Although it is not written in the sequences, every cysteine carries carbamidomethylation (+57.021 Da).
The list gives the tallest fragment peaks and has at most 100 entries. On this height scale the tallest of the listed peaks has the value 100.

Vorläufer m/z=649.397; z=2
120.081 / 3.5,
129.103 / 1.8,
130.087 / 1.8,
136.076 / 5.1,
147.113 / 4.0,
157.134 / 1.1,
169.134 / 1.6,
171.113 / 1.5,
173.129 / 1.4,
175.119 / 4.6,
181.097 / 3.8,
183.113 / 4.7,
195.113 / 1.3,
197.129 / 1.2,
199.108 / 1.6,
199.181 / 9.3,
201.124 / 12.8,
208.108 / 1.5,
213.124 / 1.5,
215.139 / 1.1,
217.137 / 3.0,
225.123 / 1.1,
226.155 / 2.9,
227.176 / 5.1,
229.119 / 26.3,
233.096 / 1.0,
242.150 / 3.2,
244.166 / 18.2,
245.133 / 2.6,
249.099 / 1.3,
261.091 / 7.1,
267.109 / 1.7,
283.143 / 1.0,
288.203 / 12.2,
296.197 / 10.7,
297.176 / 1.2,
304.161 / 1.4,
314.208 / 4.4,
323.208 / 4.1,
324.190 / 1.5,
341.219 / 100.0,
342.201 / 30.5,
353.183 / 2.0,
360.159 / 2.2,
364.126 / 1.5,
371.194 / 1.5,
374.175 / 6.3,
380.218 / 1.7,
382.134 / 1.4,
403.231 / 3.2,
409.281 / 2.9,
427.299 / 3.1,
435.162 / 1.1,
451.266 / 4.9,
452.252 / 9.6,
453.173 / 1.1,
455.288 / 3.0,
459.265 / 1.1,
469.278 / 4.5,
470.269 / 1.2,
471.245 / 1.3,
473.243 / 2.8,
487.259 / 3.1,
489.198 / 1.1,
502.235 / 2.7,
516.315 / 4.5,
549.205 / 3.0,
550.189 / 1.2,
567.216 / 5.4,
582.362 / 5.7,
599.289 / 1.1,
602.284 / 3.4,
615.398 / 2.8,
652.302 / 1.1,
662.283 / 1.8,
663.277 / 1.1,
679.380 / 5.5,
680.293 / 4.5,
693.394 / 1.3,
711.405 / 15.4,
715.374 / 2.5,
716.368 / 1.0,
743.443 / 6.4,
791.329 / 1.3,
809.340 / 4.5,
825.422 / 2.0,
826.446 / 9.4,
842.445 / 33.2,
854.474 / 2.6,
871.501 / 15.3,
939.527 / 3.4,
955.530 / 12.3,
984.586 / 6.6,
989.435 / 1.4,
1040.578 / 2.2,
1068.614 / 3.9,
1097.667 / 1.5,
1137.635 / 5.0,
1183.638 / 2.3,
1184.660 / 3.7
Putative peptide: LSLIQQVLVER
Reliability: high, 99%
Modifications: none
Calculated mass: 1296.7765 Da
Cleavages seen: 8 of 10
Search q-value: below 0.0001
Residues the ladder does not order: L1-S2, Q6-V7
Assigned peaks: a2 (173.129) | y1 (175.119) | b2-H2O (183.113) | b2 (201.124) | b3-H2O (296.197) | y2 (304.161) | b3 (314.208) | y3 (403.231) | b4-H2O (409.281) | y4 (516.315) | y6 (743.443) | y7-NH3 (854.474) | y7 (871.501) | y8 (984.586) | y9 (1097.667)
Apparently also in the isolation window: LDLLMEIQPPK, charge 2, m/z 648.87; its peaks: y1 (147.113) | b2 (229.119) | y2 (244.166) | y3 (341.219) | b3 (342.201) | b4 (455.288) | y4 (469.278) | y5 (582.362) | y6 (711.405) | b6 (715.374) | y7 (842.445) | y8 (955.530) | y9 (1068.614) | y10 (1183.638)

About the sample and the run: The biological material was derived from Moorella thermoacetica ATCC 39073. Recorded for this sample: strain: ATCC 39073. Digest: trypsin. Note that the data were acquired on Orbitrap Fusion Lumos with HCD fragmentation.